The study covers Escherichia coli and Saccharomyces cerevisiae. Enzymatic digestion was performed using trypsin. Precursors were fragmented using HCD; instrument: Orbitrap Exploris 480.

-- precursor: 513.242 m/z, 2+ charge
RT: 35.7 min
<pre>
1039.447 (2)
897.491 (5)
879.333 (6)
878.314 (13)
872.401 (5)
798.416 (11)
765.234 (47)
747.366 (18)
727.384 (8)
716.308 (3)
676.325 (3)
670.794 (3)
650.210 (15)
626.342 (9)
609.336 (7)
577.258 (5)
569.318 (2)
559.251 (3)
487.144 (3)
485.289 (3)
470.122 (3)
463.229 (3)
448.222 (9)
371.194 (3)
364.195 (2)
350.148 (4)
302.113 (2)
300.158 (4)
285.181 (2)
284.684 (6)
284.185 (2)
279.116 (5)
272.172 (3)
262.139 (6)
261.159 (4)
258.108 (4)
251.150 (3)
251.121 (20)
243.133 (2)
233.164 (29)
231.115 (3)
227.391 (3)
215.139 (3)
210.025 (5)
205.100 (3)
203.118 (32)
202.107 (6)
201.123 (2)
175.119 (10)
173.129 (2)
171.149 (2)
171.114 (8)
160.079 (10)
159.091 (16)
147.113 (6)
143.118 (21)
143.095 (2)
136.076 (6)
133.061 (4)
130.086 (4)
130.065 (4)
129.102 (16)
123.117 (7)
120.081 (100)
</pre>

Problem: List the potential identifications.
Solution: FMAVEWDK (0.99)

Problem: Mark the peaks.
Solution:
120.081	immonium F
251.121	a2
747.366	y6
129.102	y1-H2O
159.091	immonium W
448.222	y3
262.139	y2
147.113	y1
577.258	y4
279.116	b2
350.148	b3
130.086	y1-NH3
676.325	y5
559.251	y4-H2O

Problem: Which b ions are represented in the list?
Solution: b2 and b3.

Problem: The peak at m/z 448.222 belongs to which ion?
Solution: m/z 448.222 is labelled y3, which refers to the last 3 residues (WDK), charge 1+.

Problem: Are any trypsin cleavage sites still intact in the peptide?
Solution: The peptide contains none.

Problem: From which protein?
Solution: Guanosine-3',5'-bis(diphosphate) 3'-pyrophosphohydrolase (spoT, P0AG25, Escherichia coli), residues 612 to 619.